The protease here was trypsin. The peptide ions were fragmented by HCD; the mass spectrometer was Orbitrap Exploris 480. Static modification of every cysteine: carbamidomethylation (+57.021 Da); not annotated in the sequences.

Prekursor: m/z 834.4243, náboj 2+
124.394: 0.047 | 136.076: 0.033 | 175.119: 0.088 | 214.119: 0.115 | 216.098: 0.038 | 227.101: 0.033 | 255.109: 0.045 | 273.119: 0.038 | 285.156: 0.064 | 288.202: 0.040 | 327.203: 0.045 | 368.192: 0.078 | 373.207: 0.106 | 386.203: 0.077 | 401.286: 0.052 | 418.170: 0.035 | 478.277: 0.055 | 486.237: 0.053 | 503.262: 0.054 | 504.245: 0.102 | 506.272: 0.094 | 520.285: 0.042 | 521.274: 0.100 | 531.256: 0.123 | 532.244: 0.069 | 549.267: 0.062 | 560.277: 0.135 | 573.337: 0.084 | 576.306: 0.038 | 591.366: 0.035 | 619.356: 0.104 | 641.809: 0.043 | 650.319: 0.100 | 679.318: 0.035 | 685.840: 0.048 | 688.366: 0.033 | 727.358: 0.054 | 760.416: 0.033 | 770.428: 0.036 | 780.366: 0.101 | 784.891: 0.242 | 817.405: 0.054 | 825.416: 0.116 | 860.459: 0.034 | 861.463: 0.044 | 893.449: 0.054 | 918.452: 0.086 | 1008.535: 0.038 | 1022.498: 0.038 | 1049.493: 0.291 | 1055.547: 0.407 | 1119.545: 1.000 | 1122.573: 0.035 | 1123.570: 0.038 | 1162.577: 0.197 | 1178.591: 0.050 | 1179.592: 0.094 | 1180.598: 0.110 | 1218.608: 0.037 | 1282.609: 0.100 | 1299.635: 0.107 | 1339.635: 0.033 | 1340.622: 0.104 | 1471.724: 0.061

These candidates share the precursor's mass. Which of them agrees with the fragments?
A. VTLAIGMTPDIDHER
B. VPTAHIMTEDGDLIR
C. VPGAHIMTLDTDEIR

Answer: B, VPTAHIMTEDGDLIR.

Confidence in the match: confident, 99%
Identified fragments: 175.119 is y1, 288.202 is y2, 401.286 is y3, 478.277 is a5, 506.272 is b5, 520.285 is internal-PTAHI, 573.337 is y5, 619.356 is b6, 641.809 is y11-NH3++, 650.319 is y11++, 685.840 is y12++, 688.366 is y6, 727.358 is y13-H2O++, 784.891 is y14++, 817.405 is y7, 825.416 is precursor-H2O++, 918.452 is y8, 1049.493 is y9, 1162.577 is y10, 1282.609 is y11-NH3, 1299.635 is y11, 1471.724 is y13
Likely interfering peptide: LGNTYPEITQM[+15.9949]QTR (2+), giving 285.156 is b3, 386.203 is b4, 549.267 is b5, 679.318 is y5, 780.366 is y6, 893.449 is y7, 1022.498 is y8, 1119.545 is y9